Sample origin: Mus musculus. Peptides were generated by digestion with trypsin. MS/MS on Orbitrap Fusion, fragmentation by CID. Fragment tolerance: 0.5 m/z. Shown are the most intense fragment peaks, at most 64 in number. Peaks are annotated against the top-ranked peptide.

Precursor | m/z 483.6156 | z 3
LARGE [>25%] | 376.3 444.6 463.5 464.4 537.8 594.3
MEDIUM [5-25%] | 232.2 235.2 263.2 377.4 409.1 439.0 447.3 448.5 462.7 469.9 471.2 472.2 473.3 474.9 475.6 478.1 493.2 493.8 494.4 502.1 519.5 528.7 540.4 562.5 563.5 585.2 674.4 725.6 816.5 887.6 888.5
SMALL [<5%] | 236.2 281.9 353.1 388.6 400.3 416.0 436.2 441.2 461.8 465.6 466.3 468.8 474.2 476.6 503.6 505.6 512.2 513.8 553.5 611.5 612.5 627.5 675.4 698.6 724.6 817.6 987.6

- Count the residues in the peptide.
  The peptide is 13 residues long.

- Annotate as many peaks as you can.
  463.5 -> y2 +SK(+229.16), 562.5 -> y3 +V, 888.5 -> y7, 502.1 -> y9++ +GG, 594.3 -> y11++ +LA, 263.2 -> b2 +DF, 447.3 -> b4 +LA, 674.4 -> b7 +GGI, 816.5 -> b9 +AA, 887.6 -> b10 +A, 444.6 -> b10++, 493.8 -> b11++ +V, 235.2 -> a2, 376.3 -> b3 or y1, 537.8 -> y10++ or b12++, 464.4 -> y2 isotope, 563.5 -> y3 isotope, 817.6 -> b9 isotope

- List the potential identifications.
  DFLAGGIAAAVSK(+229.16) (99%)